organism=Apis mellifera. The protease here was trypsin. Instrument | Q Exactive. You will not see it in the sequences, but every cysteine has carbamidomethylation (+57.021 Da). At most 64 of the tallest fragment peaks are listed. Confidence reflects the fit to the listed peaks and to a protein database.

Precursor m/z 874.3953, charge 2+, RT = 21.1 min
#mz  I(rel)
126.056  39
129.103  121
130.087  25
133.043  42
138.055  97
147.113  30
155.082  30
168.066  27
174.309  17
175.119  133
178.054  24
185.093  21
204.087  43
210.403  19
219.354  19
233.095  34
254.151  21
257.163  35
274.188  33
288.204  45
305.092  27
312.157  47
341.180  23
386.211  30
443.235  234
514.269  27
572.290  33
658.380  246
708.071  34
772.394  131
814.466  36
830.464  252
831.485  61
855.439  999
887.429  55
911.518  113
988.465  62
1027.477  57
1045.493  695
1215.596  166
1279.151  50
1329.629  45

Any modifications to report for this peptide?
Negative.

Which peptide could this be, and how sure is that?
#1 EMTGNGIGTDTVEGPNR: high

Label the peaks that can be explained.
175.119 is y_1 | 233.095 is a_2 | 386.211 is y_3 | 443.235 is y_4 | 572.290 is y_5 | 772.394 is y_7 | 887.429 is y_8 | 988.465 is y_9 | 1027.477 is y_10-H2O | 1045.493 is y_10 | 1215.596 is y_12 | 1329.629 is y_13